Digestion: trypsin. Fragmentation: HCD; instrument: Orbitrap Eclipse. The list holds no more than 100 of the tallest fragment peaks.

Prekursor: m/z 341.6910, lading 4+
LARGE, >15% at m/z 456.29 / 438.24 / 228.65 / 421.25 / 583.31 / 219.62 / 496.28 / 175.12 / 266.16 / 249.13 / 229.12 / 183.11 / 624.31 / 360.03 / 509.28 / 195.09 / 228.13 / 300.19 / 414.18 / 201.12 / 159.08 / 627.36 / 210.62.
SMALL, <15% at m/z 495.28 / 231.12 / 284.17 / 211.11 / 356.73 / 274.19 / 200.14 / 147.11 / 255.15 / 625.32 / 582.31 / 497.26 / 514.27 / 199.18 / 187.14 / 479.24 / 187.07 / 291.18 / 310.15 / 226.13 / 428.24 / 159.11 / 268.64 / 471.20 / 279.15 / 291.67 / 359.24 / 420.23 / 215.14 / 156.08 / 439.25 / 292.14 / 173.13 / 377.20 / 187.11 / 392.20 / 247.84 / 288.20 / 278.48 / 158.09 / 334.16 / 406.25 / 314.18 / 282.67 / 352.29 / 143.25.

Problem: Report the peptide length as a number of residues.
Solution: It has 12 residues.

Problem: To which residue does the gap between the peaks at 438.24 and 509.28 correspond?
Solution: For a gap of 71.04, the match is alanine (A), with residue mass 71.04.

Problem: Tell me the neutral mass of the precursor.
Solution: Mass (neutral) 1362.735 Da, computed as (m/z − 1.00728) × 4.

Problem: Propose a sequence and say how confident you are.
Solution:
- KHFTILDAPGHK (confidence 99%)

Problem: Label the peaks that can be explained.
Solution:
y1 147.11
y2 284.17
y4 438.24
y4^2 219.62
y5 509.28
y5^2 255.15
y6 624.31
b2 266.16
b4 514.27
b5 627.36
b5^2 314.18
b7^2 428.24
y4-H2O 420.23
b2-NH3 249.13
int. PGH 292.14

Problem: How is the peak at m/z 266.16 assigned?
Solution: Identity of m/z 266.16: b2 - the first 2 residues (KH), charge 1+.

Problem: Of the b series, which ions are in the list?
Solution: b2, b4, b5 and b7.

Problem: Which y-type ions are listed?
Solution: y1, y2, y4, y5 and y6.